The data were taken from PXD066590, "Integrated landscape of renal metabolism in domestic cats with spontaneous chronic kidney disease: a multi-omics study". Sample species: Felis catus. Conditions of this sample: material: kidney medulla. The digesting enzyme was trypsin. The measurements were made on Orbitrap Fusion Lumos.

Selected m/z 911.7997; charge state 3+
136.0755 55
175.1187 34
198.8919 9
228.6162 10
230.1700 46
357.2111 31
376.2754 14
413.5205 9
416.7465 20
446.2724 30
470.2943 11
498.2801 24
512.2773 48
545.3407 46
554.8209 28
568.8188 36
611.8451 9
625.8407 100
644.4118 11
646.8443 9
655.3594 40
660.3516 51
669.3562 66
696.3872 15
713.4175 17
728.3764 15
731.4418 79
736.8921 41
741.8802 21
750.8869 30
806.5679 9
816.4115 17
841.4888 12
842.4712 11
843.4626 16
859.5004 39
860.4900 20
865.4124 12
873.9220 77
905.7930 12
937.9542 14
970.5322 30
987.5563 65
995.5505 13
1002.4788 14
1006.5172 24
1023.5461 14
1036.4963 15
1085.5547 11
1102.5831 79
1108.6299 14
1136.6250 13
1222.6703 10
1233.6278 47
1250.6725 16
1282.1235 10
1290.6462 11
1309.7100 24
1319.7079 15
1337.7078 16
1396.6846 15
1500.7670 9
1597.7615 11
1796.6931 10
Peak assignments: y1 175.1187 | y4 446.2724 | y5 545.3407 | y6 644.4118 | y7 731.4418 | y8 859.5004 | y9 987.5563 | y10 1102.5831 | y11 1233.6278 | y12 1396.6846 | y14 1597.7615 | b4 713.4175 | b4^2 357.2111 | b5 860.4900 | b6 1023.5461 | b6^2 512.2773 | b7 1136.6250 | b7^2 568.8188 | b8 1250.6725 | b8^2 625.8407 | b9 1337.7078 | b9^2 669.3562 | b10 1500.7670 | b10^2 750.8869 | b11^2 816.4115 | b12^2 873.9220 | b13^2 937.9542 | y8-H2O 841.4888 | y9-NH3 970.5322 | y10-NH3 1085.5547 | y17-NH3^2 1002.4788 | b2-NH3 470.2943 | b4-NH3 696.3872 | b5-H2O 842.4712 | b5-NH3 843.4626 | b6-NH3 1006.5172 | b9-H2O 1319.7079 | b9-H2O^2 660.3516 | b10-H2O^2 741.8802 | b12-NH3^2 865.4124 | b15-H2O^2 1036.4963 | a6 995.5505 | a7 1108.6299 | a9 1309.7100 | parent-H2O^3 905.7930 | immonium Y 136.0755 | cleaved tag 230.1700
Best candidate: (tmt)-TRPEFYLNSYMDQQSVVSAIR
Probability: 99%
Other candidates: none in contention
Modified residues: a TMT 6/10/11-plex tag on the N-terminus
Calculated monoisotopic mass: 2732.3795 Da
Mass error: -0.8 ppm
Matched intensity: 84%
Bond coverage: 15 of 20
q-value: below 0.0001
Source protein: Collagen type VI alpha 3 chain (COL6A3, A0ABI7X184)
Position in protein: 870-890
Species: Felis catus
Observed mass: 2732.377 Da
Stretches of unproven order: T1-E4, S18-I20